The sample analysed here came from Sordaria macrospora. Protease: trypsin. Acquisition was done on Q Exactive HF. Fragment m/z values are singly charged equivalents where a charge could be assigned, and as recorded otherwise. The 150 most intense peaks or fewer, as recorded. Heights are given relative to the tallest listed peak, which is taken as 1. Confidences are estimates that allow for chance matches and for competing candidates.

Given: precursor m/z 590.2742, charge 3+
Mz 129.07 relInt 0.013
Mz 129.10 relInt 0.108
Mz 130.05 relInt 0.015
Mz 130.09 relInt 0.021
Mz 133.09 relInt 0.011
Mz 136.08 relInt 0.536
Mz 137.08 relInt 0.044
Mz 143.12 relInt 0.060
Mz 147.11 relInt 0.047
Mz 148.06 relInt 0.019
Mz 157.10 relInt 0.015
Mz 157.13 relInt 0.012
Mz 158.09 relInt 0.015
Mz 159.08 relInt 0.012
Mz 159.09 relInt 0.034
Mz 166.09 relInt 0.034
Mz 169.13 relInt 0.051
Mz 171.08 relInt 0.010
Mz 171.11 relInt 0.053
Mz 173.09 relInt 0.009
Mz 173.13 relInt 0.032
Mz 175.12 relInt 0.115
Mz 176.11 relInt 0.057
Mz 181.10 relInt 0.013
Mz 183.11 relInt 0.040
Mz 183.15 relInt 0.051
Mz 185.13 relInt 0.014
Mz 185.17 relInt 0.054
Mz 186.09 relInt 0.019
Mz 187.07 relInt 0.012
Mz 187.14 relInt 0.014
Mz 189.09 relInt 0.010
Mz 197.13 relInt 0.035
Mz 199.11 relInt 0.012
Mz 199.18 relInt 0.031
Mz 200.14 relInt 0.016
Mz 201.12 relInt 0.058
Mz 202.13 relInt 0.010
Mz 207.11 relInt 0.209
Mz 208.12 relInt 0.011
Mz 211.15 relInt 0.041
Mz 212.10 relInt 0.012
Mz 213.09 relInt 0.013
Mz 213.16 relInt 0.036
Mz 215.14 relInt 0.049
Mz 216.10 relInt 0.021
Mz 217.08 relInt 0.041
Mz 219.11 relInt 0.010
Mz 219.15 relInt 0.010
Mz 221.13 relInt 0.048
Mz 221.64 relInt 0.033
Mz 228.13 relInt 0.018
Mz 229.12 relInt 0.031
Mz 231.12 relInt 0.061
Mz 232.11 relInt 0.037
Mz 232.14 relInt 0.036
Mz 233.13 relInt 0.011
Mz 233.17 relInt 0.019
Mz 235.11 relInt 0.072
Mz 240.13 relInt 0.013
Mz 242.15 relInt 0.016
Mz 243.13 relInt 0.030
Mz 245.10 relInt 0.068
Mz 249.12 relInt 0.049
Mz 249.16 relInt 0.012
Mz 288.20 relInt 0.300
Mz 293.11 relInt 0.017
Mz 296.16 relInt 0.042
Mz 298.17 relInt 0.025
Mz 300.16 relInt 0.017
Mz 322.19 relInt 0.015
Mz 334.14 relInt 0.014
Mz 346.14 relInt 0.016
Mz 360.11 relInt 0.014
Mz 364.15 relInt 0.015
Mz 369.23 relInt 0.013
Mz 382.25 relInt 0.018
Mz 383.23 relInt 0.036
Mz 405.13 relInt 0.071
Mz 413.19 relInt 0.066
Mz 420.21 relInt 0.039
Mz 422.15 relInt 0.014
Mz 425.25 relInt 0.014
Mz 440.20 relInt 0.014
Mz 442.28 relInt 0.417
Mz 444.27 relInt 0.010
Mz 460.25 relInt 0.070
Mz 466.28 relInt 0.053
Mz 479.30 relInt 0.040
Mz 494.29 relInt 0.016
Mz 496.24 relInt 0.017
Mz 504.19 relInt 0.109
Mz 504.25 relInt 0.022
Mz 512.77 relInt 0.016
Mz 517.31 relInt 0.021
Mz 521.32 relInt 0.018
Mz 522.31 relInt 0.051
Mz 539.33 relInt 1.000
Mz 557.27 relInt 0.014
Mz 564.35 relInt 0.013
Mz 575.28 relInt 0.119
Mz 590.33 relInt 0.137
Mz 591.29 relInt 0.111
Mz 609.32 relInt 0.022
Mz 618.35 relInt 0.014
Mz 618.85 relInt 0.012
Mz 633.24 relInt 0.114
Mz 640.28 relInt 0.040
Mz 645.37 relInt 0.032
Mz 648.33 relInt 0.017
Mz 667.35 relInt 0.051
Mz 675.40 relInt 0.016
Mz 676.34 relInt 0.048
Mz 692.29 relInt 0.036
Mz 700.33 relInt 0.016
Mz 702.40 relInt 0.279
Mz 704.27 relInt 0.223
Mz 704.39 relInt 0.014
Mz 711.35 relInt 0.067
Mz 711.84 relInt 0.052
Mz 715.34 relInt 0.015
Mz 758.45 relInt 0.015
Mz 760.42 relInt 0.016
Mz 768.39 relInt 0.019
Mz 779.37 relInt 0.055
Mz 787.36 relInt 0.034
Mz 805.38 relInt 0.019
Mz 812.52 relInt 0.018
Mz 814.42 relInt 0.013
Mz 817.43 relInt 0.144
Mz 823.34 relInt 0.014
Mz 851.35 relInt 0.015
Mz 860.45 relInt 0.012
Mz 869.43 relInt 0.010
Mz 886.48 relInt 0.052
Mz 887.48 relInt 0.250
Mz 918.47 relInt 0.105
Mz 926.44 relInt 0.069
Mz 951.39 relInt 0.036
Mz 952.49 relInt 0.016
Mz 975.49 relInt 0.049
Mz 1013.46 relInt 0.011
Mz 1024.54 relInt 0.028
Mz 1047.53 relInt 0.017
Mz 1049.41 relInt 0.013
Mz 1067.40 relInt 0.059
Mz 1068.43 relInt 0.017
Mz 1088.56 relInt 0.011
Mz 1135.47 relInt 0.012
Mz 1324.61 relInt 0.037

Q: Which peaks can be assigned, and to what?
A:
ion	m/z
immonium Y	136.08
immonium Y+i	137.08
internal LG-CO	143.12
y(1)-NH3	158.09
internal LG	171.11
y(1)	175.12
b(2)-CH4SO	181.10
internal PL-CO	183.15
internal TD-CO	189.09
internal VE-CO	201.12
internal VE-CO+i	202.13
internal PL	211.15
internal TD	217.08
internal AF	219.11
internal FT-CO	221.13
y(4)^2	221.64
internal VE	229.12
internal FT-H2O	231.12
y(2)	232.14
b(2)	245.10
internal FT	249.12
internal VEA	300.16
internal FTD-H2O	346.14
internal FTD	364.15
b(3)	405.13
y(4)-NH3	425.25
y(4)	442.28
b(4)	504.19
y(5)-NH3	522.31
y(5)	539.33
b(5)	633.24
b(6)-CH4SO	640.28
y(6)	702.40
b(6)	704.27
y(7)	817.43
b(7)	851.35
y(8)	918.47
y(9)-H2O	1047.53
b(9)-H2O	1049.41

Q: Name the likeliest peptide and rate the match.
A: PM[Oxidation]C[Carbamidomethyl]VEAFTDYPPLGR (0.98)

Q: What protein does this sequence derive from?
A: Elongation factor 1-alpha (TEF, Q09069), residues 408 to 422.

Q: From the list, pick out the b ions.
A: b2, b3, b4, b5, b6 and b7.